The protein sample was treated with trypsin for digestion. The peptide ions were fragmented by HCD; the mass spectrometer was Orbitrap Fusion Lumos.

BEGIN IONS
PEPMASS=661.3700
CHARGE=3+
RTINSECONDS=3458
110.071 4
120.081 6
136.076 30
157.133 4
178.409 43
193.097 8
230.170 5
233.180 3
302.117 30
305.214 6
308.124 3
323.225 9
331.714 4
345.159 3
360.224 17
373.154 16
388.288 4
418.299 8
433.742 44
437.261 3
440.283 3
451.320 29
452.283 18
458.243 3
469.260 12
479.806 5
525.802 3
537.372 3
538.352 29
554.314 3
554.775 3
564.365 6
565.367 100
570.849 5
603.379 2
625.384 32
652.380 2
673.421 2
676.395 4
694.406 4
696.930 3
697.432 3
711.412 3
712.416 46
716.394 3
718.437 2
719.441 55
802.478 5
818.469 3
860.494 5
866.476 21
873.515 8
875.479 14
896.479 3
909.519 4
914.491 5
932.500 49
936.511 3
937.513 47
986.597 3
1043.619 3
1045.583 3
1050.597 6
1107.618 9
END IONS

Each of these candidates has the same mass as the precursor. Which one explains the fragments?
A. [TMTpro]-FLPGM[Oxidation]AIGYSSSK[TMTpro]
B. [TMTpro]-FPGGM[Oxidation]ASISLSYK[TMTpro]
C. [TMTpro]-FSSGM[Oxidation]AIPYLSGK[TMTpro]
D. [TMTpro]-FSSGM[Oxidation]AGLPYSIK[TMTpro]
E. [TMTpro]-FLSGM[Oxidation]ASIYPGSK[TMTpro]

The peptide is [TMTpro]-FLPGM[Oxidation]AIGYSSSK[TMTpro] (A). Matched b and y ions by option: 14 for A, 2 for B, 2 for C, 2 for D and 4 for E.

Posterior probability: 99%
Peaks accounted for: 120.08 immonium F, 136.08 immonium Y, 302.12 internal PGM[Oxidation], 305.21 whole tag, 308.12 internal GYS, 373.15 internal PGM[Oxidation]A, 451.32 y1, 452.28 b1, 458.24 y6-NH3^2, 537.37 a2, 538.35 y2, 565.37 b2, 625.38 y3, 694.41 y4-H2O, 712.42 y4, 719.44 b4, 802.48 b5-CH4SO, 866.48 b5, 873.52 b6-CH4SO, 875.48 y5, 909.52 a6, 914.49 y6-H2O, 932.50 y6, 937.51 b6, 986.60 b7-CH4SO, 1043.62 b8-CH4SO, 1045.58 y7, 1050.60 b7, 1107.62 b8